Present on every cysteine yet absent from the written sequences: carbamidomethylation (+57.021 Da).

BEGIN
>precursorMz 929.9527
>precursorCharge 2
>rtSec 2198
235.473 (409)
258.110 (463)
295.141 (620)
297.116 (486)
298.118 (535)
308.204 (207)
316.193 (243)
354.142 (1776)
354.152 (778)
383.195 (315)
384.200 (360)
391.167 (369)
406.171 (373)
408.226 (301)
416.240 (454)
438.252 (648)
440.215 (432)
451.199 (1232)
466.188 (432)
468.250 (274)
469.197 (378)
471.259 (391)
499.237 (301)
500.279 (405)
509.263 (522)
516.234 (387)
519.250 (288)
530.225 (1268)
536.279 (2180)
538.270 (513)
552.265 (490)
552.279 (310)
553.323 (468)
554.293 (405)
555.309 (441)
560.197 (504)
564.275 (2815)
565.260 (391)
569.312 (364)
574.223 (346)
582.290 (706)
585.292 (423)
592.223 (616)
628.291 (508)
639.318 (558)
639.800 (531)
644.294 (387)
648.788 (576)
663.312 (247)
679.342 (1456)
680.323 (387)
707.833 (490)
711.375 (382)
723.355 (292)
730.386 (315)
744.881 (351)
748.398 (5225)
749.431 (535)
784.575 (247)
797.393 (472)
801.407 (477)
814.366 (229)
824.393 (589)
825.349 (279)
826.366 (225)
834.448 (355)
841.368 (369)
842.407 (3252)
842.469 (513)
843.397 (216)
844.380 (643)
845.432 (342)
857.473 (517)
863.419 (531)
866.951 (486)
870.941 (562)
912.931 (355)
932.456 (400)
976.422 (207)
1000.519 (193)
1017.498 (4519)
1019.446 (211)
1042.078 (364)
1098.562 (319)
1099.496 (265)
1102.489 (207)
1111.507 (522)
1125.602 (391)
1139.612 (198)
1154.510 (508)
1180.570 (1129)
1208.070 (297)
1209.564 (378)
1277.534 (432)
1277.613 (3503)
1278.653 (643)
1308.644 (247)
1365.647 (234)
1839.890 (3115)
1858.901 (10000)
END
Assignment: EQGGPLPYPGDPVDVYR (99%)
PTMs: none
Elemental formula: C84H123N21O27
Precursor mass error: +0.6 ppm
Share of listed intensity explained: 57%
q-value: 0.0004
Species: Chlamydomonas reinhardtii
Peak assignments:
552.279: y4
748.398: y6
863.419: y7
1017.498: y9
509.263: y9++
1180.570: y10
1277.613: y11
639.318: y11++
801.407: y15++
258.110: b2
469.197: b5
582.290: b6
679.342: b7
842.407: b8
1111.507: b11
730.386: y6-H2O
845.432: y7-H2O
297.116: b3-H2O
354.142: b4-H2O
451.199: b5-H2O
564.275: b6-H2O
565.260: b6-NH3
824.393: b8-H2O
554.293: a6
1858.901: precursor
471.259: internal PLPY
530.225: internal PYPGD

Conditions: Species: Chlamydomonas reinhardtii. Digestion was done with trypsin. Which instrument? Q Exactive.